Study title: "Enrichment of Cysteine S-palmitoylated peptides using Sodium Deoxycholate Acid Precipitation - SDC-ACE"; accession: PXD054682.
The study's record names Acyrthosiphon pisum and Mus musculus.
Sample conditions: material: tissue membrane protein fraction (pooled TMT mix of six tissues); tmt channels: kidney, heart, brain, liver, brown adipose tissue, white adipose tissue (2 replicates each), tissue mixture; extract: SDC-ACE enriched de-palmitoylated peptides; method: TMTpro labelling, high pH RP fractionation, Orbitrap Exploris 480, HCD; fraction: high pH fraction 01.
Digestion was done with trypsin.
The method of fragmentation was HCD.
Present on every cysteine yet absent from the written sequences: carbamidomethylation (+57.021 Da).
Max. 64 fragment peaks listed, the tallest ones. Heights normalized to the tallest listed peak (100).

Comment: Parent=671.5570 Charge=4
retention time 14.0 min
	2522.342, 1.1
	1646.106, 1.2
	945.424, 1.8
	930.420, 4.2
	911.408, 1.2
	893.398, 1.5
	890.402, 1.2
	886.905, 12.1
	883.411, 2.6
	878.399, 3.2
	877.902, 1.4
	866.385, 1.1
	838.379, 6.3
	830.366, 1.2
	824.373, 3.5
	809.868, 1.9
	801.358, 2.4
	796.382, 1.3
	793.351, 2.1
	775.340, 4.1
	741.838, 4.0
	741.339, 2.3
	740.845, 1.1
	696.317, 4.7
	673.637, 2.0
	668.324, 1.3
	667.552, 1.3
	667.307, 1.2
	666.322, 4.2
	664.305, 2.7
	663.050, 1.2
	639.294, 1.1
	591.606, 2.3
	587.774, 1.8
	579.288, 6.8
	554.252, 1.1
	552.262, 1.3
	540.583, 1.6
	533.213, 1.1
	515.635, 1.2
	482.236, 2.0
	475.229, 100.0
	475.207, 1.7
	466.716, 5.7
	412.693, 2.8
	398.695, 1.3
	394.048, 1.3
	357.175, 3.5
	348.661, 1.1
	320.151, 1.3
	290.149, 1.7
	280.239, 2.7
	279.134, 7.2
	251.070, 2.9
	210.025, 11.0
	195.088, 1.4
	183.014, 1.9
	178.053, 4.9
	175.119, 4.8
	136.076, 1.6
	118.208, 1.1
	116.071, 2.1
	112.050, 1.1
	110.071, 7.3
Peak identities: immonium H 110.071 | immonium Y 136.076 | y1 175.119 | y5 2+ 290.149 | b7 2+ 320.151 | b8 2+ 348.661 | b9 2+ 412.693 | y4 482.236 | b6 552.262 | y5 579.288 | y18 3+ 591.606 | b7 639.294 | y6 666.322 | a8 668.324 | b8 696.317 | y15 2+ 741.339 | y15 2+ isotope 741.838 | a9 796.382 | y16 2+ 809.868 | b9 824.373 | y17 2+ 838.379 | y18-H2O 2+ 877.902 | y18-NH3 2+ 878.399 | a10 883.411 | y18 2+ 886.905 | b10-H2O 893.398 | b10 911.408 | y19 2+ 930.420 | b21 2+ 945.424
Top candidate: GRHGSGSGQSPGHGQ(+0.98)RGSGSGQSPSYGR (confidence 80%) / GRHGSGSGQSPGHGQRGSGSGQ(+0.98)SPSYGR (confidence 5%)
The peaks do not settle the modification site.
Taxon: Homo sapiens